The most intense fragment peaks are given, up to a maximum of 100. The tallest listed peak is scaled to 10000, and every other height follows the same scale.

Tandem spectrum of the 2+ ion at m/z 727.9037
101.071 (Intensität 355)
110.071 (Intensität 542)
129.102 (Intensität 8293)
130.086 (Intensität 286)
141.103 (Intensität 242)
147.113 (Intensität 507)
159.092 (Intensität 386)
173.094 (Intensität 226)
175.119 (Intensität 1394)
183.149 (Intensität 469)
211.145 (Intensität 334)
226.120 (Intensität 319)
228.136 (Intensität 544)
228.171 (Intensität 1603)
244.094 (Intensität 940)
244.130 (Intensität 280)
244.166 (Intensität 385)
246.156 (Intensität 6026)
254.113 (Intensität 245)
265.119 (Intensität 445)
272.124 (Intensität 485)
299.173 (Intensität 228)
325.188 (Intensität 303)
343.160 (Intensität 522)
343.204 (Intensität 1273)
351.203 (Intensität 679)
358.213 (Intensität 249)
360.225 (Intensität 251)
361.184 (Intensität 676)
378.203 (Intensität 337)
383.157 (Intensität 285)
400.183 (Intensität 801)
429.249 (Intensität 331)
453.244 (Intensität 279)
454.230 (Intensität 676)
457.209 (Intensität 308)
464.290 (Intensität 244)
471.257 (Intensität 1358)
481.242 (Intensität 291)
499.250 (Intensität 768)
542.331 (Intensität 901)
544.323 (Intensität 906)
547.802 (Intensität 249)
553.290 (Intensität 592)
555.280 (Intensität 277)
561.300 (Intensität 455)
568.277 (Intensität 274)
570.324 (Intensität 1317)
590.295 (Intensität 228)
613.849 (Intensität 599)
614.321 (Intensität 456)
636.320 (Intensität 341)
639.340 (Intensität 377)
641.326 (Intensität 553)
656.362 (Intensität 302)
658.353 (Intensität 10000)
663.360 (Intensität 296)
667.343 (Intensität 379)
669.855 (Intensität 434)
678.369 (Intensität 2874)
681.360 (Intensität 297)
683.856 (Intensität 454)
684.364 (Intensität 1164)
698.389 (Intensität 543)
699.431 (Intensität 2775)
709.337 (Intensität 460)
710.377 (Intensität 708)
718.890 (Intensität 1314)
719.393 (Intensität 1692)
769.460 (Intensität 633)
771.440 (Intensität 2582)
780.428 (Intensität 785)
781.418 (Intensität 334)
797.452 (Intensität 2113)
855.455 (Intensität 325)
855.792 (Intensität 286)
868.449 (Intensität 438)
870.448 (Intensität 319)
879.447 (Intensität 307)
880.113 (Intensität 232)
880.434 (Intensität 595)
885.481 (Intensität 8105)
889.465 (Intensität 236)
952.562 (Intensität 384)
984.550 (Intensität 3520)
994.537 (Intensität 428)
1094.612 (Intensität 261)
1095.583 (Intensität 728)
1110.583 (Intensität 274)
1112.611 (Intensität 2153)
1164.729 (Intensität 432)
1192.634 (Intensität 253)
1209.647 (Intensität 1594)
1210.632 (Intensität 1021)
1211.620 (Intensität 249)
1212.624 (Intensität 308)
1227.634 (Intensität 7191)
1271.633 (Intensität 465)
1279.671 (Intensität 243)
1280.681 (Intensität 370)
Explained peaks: 175.12 y1, 246.16 y2, 361.18 y3, 561.30 y5, 658.35 y6, 771.44 y7, 885.48 y8, 984.55 y9, 1112.61 y10, 1227.63 y11, 614.32 y11 2+, 678.37 y12 2+, 228.17 b2, 471.26 b4, 570.32 b5, 684.36 b6, 797.45 b7, 1094.61 b10, 1209.65 b11, 1280.68 b12, 641.33 y6-NH3, 868.45 y8-NH3, 1095.58 y10-NH3, 547.80 y10-H2O 2+, 669.86 y12-NH3 2+, 211.15 b2-NH3, 325.19 b3-H2O, 453.24 b4-H2O, 454.23 b4-NH3, 667.34 b6-NH3, 780.43 b7-NH3, 542.33 a5, 769.46 a7, 718.89 precursor-H2O 2+, 719.39 precursor-NH3 2+, 228.14 QV internal, 244.09 DQ internal, 244.13 KD internal, 343.16 DQV internal, 101.07 imm Q
Likeliest peptide: VKDQVNLPSIDAR (secure)
Modified residues: none
Explained intensity: 66%
Backbone bonds with an ion: 11 of 12
Source protein: Adenylosuccinate lyase (Amuc_1941, B2UNN8)
Order taken from the database: S9-I10

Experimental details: Sampled organism(s): Akkermansia muciniphila ATCC BAA-835. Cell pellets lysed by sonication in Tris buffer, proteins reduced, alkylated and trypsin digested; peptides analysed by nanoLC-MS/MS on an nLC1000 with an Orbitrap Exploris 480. Sample details: strain: MucT (ATCC BAA-835); material: cells; medium: basal medium; treatment: vehicle control; time: 21 h. Proteolysis was carried out with trypsin. Fragmentation was carried out by HCD, with Orbitrap Exploris 480 as the instrument.